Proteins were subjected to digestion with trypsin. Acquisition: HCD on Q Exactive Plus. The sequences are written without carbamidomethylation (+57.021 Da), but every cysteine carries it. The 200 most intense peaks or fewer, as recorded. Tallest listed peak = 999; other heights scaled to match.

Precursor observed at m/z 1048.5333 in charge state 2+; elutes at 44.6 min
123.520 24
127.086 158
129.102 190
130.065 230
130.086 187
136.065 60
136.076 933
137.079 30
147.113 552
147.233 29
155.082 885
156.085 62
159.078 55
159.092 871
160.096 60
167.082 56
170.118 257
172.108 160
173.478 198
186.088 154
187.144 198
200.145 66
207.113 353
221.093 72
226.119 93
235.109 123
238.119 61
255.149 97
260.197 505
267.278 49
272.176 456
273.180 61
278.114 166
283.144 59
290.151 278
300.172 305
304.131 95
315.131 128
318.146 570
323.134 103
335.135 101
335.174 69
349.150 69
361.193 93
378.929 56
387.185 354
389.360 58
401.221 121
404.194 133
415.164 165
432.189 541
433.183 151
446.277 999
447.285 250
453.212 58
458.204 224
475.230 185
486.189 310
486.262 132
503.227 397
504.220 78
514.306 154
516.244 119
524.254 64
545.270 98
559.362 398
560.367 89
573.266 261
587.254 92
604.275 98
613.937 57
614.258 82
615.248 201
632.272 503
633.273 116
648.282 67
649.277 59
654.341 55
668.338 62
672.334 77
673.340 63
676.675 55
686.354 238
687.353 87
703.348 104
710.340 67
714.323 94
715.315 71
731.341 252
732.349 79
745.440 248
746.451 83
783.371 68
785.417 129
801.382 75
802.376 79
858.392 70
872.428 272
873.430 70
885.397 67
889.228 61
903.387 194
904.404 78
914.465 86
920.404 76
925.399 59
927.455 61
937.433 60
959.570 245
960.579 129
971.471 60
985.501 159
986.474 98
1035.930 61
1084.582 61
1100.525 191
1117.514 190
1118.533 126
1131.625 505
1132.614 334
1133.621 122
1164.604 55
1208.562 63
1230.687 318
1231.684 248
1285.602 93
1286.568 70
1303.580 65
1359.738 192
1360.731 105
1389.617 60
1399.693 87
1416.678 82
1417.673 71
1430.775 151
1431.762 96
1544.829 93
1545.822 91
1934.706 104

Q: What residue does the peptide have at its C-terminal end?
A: Lysine, K.

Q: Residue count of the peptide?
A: 17 residues.

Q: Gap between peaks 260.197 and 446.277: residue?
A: The gap is 186.080, which matches tryptophan (W), residue mass 186.079.

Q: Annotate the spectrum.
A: 129.102 is y1-H2O, 130.086 is y1-NH3, 136.076 is imm Y, 137.079 is imm Y isotope, 147.113 is y1, 159.092 is imm W, 160.096 is imm W isotope, 207.113 is a2, 226.119 is int. APG, 235.109 is b2, 260.197 is y2, 315.131 is int. NAE, 318.146 is int. PGY, 335.135 is int. GYN, 349.150 is int. YNA, 387.185 is int. GDK(+86.04), 432.189 is int. PGYN, 446.277 is y3, 503.227 is int. PGYNA, 514.306 is int. K(+86.04)WI, 516.244 is int. DK(+86.04)W, 559.362 is y4, 560.367 is y4 isotope, 573.266 is int. GDK(+86.04)W, 632.272 is int. PGYNAE, 633.273 is int. PGYNAE isotope, 648.282 is b6-H2O, 745.440 is y5, 959.570 is y6, 960.579 is y6 isotope, 1131.625 is y8, 1230.687 is y9, 1231.684 is y9 isotope, 1359.738 is y10, 1360.731 is y10 isotope, 1430.775 is y11, 1544.829 is y12, 1545.822 is y12 isotope

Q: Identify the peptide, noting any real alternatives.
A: YAPGYNAEVGDK(+86.04)WIWLK
Certainty: 90%